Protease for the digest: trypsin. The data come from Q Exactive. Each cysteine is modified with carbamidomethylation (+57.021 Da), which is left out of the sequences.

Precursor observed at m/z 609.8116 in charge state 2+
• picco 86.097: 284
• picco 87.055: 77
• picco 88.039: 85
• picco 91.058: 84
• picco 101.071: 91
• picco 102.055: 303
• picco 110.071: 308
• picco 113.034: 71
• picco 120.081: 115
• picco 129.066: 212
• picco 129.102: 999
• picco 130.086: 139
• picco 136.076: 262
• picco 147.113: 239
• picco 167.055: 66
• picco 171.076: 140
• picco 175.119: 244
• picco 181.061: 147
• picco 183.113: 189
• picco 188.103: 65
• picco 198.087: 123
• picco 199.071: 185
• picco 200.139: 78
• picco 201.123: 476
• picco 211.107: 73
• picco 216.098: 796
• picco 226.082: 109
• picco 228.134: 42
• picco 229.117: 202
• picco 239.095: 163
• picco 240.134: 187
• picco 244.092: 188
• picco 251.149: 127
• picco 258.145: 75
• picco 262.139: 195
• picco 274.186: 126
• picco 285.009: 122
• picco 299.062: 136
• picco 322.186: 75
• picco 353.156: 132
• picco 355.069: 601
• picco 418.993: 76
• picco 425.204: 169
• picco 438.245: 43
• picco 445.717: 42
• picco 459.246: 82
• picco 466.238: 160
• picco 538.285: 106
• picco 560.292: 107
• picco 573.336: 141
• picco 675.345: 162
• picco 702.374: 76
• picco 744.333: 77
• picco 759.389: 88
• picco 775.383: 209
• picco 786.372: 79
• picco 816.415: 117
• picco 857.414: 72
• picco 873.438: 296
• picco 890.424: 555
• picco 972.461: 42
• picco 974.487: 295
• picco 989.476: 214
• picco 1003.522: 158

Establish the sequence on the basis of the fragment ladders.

A neutral mass of 1217.609 Da follows from the precursor at m/z 609.8116 with charge 2+.

Here is the y series, read from the C-terminus and starting from water plus a proton (19.018):
y1 147.113: +128.095 = K
y2 262.139: +115.026 = D
y3 425.204: +163.065 = Y
y4 538.285: +113.081 = L/I
y5 675.345: +137.060 = H
y7 890.424: +215.079 = perhaps N + T, or Q + S (order unknown)
y8 1003.522: +113.098 = L/I
Mass difference, last y ion to MH+: 215.09 = perhaps N + T, or Q + S (order unknown)

The steps fix [gap 215.09]L[gap 215.079]HLYDK, where a mass stands for residues that they leave open. I and L are not distinguished.

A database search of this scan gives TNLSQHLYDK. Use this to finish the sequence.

TN accounts for the 215.09 gap (calc. 215.091).
SQ accounts for the 215.079 gap (calc. 215.091).
Total: 1217.604 Da calculated, 1217.609 Da from the precursor.

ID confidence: 99%
Peak annotations: 86.097 imm. L/I, 87.055 imm. N, 88.039 imm. D, 101.071 imm. Q, 110.071 imm. H, 129.102 y1-H2O, 130.086 y1-NH3, 136.076 imm. Y, 147.113 y1, 188.103 a2, 198.087 b2-H2O, 199.071 b2-NH3, 216.098 b2, 262.139 y2, 353.156 internal SQH, 425.204 y3, 445.717 y7^2, 466.238 internal LSQH, 538.285 y4, 675.345 y5, 786.372 y6-NH3, 890.424 y7, 1003.522 y8